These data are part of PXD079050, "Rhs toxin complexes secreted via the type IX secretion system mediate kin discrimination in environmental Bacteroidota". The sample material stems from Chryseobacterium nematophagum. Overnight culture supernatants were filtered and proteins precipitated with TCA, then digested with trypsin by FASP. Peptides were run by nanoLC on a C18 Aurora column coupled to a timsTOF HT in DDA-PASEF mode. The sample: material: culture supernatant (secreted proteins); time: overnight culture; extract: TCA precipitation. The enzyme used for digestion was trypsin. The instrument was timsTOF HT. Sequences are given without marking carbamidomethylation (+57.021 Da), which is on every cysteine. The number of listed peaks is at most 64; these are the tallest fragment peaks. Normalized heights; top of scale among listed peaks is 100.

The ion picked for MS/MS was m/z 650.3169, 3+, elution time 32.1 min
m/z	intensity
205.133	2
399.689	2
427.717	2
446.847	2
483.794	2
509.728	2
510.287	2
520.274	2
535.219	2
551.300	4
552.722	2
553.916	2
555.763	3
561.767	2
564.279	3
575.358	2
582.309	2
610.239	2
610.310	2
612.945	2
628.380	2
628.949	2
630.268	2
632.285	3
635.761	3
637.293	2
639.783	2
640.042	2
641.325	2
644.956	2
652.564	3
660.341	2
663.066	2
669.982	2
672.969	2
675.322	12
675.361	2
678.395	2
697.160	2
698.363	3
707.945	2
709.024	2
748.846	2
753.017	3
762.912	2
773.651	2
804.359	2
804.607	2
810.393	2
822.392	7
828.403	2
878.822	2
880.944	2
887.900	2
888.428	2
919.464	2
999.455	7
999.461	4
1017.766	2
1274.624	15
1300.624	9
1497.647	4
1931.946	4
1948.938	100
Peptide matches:
- RFQQDFKGDEFNVYR (prob. 99%)
PTMs: none | Molecular formula: C88H125N25O26 | Calculated monoisotopic mass: 1947.9228 Da | Intensity explained: 57% | Precursor neutral mass: 1947.929 Da | Stretches of unproven order: R1-D5, G8-D9, N12-R15
Identified fragments: 551.300 y4, 555.763 y9-NH3^2+, 561.767 b9^2+, 564.279 y9^2+, 675.322 b5, 698.363 y5, 822.392 b6, 999.455 y8, 1274.624 y10, 1948.938 parent